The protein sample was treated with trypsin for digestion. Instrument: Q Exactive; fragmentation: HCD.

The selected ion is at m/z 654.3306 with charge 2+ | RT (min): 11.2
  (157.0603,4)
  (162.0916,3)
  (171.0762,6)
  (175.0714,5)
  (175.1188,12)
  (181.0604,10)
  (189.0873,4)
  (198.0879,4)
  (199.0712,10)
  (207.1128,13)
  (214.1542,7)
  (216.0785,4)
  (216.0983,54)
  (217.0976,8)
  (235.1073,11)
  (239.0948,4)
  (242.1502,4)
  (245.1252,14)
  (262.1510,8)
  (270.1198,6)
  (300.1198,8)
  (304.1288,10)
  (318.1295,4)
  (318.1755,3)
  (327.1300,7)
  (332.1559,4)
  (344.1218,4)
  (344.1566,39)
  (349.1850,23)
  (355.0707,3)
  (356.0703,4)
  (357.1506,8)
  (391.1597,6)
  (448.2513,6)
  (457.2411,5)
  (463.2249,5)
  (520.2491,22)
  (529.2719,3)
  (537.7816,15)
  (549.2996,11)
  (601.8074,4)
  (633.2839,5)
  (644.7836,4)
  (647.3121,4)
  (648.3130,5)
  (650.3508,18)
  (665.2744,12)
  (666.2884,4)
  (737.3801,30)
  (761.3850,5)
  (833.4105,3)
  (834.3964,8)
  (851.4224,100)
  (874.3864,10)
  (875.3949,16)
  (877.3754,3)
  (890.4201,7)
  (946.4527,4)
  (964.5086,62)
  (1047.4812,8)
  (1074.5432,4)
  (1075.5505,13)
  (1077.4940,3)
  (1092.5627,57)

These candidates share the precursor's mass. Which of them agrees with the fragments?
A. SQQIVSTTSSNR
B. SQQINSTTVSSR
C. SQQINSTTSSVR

B, namely SQQINSTTVSSR. For the b and y ions, the match counts are 8 for A, 13 for B and 11 for C.

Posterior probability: 99%
Fragment annotation:
internal-SS-H2O: 157.0603
internal-ST-H2O: 171.0762
internal-SS: 175.0714
y1: 175.1188
internal-ST: 189.0873
b2-H2O: 198.0879
b2-NH3: 199.0712
internal-QI-CO: 214.1542
b2: 216.0983
internal-QI: 242.1502
y2-NH3: 245.1252
y2: 262.1510
b3-NH3: 327.1300
y3-NH3: 332.1559
b3: 344.1566
y3: 349.1850
y4: 448.2513
b4: 457.2411
y10-H2O^2: 537.7816
y5: 549.2996
y11-H2O^2: 601.8074
y6: 650.3508
y7: 737.3801
y8-H2O: 833.4105
y8-NH3: 834.3964
y8: 851.4224
y9: 964.5086
y10: 1092.5627